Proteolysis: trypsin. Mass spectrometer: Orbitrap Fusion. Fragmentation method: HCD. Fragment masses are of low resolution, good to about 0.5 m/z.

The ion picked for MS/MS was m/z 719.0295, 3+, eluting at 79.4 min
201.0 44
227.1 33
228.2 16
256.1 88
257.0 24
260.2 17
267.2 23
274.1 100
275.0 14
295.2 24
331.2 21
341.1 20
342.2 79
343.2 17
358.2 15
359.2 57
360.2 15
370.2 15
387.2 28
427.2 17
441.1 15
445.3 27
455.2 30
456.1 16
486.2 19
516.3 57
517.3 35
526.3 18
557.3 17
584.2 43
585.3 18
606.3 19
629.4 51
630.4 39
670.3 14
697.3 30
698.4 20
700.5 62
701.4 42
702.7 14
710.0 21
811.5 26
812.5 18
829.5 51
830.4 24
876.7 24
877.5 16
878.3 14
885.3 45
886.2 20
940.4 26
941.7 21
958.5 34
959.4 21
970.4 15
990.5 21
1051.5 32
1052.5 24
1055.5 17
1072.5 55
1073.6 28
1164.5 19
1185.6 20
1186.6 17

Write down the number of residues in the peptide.
Number of residues: 20.

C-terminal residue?
That is lysine (K).

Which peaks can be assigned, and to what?
ion	m/z
b3-H2O	256.1
y2	260.2
b3	274.1
y3	331.2
b4	387.2
y4	445.3
y5	516.3
y6	629.4
y7	700.5
y8-H2O or b15-H2O++	811.5
y8	829.5
y8 isotope	830.4
y16++	885.3
y17++	941.7
y9	958.5
y9 isotope	959.4
b9	970.4
y10	1072.5
y10 isotope	1073.6
y11	1185.6
y11 isotope	1186.6

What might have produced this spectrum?
GTDIPEDLELNEEALANALK - 99%